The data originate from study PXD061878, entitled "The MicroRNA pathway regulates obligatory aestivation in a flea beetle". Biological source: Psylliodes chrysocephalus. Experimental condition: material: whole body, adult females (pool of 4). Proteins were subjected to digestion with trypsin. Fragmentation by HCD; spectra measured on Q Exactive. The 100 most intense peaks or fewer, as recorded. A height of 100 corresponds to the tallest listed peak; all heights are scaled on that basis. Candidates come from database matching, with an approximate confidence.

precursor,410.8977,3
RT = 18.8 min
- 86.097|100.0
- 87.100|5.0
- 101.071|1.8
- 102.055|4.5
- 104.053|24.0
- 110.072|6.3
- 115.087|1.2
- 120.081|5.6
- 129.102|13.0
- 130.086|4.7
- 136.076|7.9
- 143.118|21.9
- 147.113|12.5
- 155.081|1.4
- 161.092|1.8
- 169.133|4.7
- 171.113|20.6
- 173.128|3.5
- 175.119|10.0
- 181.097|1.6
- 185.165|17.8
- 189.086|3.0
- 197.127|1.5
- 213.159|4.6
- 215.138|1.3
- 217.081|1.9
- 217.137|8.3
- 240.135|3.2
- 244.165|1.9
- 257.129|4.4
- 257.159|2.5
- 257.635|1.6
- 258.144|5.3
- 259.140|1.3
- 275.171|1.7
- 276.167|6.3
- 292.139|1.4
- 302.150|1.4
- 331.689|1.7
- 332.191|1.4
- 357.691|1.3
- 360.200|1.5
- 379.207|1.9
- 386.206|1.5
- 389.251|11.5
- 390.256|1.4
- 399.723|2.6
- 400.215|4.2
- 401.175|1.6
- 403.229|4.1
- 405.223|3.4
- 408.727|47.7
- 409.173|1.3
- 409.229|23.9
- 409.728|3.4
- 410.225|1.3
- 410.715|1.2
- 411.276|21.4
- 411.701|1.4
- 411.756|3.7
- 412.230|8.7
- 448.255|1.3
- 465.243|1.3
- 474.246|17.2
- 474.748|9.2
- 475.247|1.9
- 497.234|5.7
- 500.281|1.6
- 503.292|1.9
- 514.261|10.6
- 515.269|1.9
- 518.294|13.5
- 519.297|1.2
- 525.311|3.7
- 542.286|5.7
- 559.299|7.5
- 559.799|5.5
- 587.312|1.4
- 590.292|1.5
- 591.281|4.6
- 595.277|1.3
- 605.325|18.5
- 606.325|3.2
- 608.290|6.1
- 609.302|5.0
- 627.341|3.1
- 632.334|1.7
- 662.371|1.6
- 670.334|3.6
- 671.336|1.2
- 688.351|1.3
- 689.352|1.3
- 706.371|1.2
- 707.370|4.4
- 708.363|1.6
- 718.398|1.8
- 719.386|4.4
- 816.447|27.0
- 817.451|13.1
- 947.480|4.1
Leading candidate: IGIMPGHIHQK
Confidence: 99%
Elemental formula: C55H91N17O13S | Theoretical neutral mass: 1229.6703 Da | Error: +0.8 ppm | Cleavages seen: 9 of 10 | From protein: Succinate--CoA ligase [ADP/GDP-forming] subunit alpha, mitochondrial (PSYICH_LOCUS4634, A0A9P0GB49) | Taxon: Psylliodes chrysocephalus | Residues the ladder does not order: I8-H9
Peaks accounted for: 147.11 -> y(1) | 275.17 -> y(2) | 525.31 -> y(4) | 662.37 -> y(5) | 331.69 -> y(5)++ | 719.39 -> y(6) | 360.20 -> y(6)++ | 816.45 -> y(7) | 408.73 -> y(7)++ | 947.48 -> y(8) | 474.25 -> y(8)++ | 559.30 -> y(10)++ | 171.11 -> b(2) | 706.37 -> b(7) | 129.10 -> y(1)-H2O | 130.09 -> y(1)-NH3 | 257.16 -> y(2)-H2O | 258.14 -> y(2)-NH3 | 400.22 -> y(7)-NH3++ | 688.35 -> b(7)-H2O | 143.12 -> a(2) | 405.22 -> precursor-NH3+++ | 155.08 -> PG internal | 292.14 -> PGH internal | 302.15 -> GIM internal | 379.21 -> IHQ internal | 542.29 -> PGHIH internal | 86.10 -> imm. L/I | 101.07 -> imm. Q | 104.05 -> imm. M | 110.07 -> imm. H | 87.10 -> imm. L/I isotope | 332.19 -> y(5)++ isotope | 409.23 -> y(7)++ isotope | 409.73 -> y(7)++ 2nd isotope | 474.75 -> y(8)++ isotope | 475.25 -> y(8)++ 2nd isotope | 559.80 -> y(10)++ isotope | 817.45 -> y(7) isotope